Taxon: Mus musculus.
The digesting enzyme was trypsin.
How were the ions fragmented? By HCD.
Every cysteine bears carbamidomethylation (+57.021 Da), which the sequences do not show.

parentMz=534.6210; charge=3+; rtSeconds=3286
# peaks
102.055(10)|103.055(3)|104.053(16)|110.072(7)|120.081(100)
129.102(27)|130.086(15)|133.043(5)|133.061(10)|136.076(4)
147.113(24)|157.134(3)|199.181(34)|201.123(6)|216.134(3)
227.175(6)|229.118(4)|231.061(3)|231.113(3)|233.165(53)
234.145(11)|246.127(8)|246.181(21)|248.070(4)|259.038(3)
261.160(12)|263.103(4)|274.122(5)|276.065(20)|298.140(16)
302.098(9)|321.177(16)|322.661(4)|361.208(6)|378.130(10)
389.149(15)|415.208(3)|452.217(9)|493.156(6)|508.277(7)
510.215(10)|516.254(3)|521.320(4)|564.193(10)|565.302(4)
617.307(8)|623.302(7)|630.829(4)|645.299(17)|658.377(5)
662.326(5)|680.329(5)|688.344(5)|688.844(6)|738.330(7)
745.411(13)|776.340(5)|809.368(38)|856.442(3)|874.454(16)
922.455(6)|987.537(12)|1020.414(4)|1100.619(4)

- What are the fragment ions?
  y1 = 147.113 | y4 = 521.320 | y5 = 658.377 | y6 = 745.411 | y7 = 874.454 | y8 = 987.537 | y9 = 1100.619 | y10^2 = 630.829 | y11^2 = 688.344 | b2 = 227.175 | y1-18 = 129.102 | y1-17 = 130.086 | y2-17 = 201.123 | y5-17^2 = 321.177 | y7-18 = 856.442 | a2 = 199.181 | int(LDC) = 389.149 | Imm-E = 102.055 | Imm-H = 110.072 | Imm-F = 120.081 | Imm-C(cam) = 133.043 | y11^2 M+1 = 688.844

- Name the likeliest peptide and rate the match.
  {"LLDCLLESHRFAK": "firm"}
Another precursor seems to contribute: QFRTEMEDLMSSK/3 at m/z 534.58, with y2 = 234.145 | y4 = 452.217 | y5 = 565.302 | b5 = 662.326 | y6 = 680.329 | y7 = 809.368